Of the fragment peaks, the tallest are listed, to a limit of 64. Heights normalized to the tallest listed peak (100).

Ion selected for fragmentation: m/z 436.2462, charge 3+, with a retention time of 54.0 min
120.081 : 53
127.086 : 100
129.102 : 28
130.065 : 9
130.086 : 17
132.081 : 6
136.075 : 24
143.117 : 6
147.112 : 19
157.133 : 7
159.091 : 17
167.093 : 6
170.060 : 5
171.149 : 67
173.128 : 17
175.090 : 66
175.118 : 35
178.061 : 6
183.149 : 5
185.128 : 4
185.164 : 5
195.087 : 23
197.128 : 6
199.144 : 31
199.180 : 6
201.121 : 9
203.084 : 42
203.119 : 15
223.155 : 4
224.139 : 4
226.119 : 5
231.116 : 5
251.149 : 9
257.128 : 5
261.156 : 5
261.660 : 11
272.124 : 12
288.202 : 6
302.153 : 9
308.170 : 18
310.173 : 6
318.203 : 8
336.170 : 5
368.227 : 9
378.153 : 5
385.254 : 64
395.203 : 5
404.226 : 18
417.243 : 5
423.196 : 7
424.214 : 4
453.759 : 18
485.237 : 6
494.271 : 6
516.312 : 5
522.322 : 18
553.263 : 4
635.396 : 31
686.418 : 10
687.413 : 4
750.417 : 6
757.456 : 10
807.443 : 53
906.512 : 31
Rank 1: AMVVVGDLHPLR, probability 99%
Modifications: none | Calculated monoisotopic mass: 1305.7227 Da | Share of listed intensity explained: 40% | Bonds covered: 10 of 11 | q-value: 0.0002 | Observed mass: 1305.717 Da
Fragment annotation: a2 at 175.090, y1 at 175.118, b2 at 203.084, y4++ at 261.660, internal-VGD at 272.124, y2 at 288.202, b3 at 302.153, y5++ at 318.203, y3-NH3 at 368.227, y3 at 385.254, y7++ at 404.226, internal-GDLH at 423.196, y8++ at 453.759, y5 at 635.396, y6 at 750.417, y7 at 807.443, y8 at 906.512

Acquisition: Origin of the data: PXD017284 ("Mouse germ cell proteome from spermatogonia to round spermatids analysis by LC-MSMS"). organism=Mus musculus. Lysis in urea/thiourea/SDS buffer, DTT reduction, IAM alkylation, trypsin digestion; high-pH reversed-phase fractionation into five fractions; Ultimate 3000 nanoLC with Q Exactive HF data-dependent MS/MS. The sample: material: male germ cells; fraction: fraction 4. Enzymatic digestion was performed using trypsin. Which instrument and fragmentation? Q Exactive HF and HCD.